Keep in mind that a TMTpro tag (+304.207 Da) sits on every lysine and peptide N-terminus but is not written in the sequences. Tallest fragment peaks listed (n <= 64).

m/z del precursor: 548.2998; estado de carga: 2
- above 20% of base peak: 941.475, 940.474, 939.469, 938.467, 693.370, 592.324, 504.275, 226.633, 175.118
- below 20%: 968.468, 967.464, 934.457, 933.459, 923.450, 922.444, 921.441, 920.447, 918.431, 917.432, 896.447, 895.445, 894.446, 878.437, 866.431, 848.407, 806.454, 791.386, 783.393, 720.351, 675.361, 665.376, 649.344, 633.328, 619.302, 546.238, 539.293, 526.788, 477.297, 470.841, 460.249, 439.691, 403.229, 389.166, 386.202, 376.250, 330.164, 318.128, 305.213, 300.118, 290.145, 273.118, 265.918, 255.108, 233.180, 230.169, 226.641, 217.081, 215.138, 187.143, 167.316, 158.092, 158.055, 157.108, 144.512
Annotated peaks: 175.118 y1 +R, 290.145 y2 +D, 403.229 y3 +L, 504.275 y4 +T, 619.302 y5 +D, 720.351 y6 +T, 376.250 b1 +A, 477.297 b2 +T, 592.324 b3 +D, 693.370 b4 +T, 806.454 b5 +L, 157.108 y1-H2O, 158.092 y1-NH3, 273.118 y2-NH3, 386.202 y3-NH3, 675.361 b4-H2O, 665.376 a4, 539.293 parent-H2O^2, 187.143 internal TL-CO, 215.138 internal TL, 217.081 internal TD, 300.118 internal TDT-H2O, 318.128 internal TDT, 330.164 internal DTL, 305.213 whole tag
Top hit: ATDTLDR - 0.99
Modifications: only the fixed ones
Chemical formula: C39[13C]7H79N11[15N]2O17
Monoisotopic mass: 1094.5892 Da
Precursor error: -3.8 ppm
Taxon: Mus musculus
Precursor neutral mass: 1094.585 Da
Order not fixed by the main ion series: none

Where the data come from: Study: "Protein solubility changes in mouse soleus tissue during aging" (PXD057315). Sample from Mus musculus. Sample details: run type: fraction series; material: soleus muscle; fraction: 30. The digest was prepared with trypsin. MS2 spectra: HCD, acquired on Orbitrap Exploris 480.